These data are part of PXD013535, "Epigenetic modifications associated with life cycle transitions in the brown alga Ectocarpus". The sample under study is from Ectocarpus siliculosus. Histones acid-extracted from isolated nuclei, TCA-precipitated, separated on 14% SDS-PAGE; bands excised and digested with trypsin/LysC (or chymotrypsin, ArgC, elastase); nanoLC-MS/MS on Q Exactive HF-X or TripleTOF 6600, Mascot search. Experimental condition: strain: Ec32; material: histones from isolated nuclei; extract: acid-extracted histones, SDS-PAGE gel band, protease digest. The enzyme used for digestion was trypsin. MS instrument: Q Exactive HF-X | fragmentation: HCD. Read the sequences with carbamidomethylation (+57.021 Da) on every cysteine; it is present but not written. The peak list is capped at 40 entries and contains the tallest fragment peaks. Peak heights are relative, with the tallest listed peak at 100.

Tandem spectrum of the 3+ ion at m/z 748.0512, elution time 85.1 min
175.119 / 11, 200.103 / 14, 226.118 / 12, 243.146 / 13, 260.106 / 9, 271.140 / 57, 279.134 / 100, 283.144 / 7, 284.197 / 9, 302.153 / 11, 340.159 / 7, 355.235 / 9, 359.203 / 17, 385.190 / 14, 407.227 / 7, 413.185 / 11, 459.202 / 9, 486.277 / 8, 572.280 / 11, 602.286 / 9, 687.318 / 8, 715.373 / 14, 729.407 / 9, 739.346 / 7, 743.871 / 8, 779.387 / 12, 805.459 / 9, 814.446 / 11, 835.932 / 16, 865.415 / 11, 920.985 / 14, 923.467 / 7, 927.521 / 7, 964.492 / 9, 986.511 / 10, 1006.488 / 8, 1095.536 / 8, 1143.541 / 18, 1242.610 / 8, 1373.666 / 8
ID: AAQMGILALMVHEELNNKPY, almost certain
Mods: none
Elemental formula: C99H160N26O29S2
Error: +1.4 ppm
Share of listed intensity explained: 63%
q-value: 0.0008
Stretches of unproven order: A1-Q3, L9-M10, E13-N17, P19-Y20
Labelled peaks: 279.134 (y2+), 407.227 (y3+), 1006.488 (y8+), 1143.541 (y9+), 1242.610 (y10+), 743.871 (y12++), 779.387 (y13++), 835.932 (y14++), 920.985 (y16++), 986.511 (y17++), 271.140 (b3+), 459.202 (b5+), 572.280 (b6+), 243.146 (a3+), 200.103 (int. AQ), 260.106 (int. QM), 284.197 (int. GIL), 302.153 (int. MGI), 355.235 (int. GILA)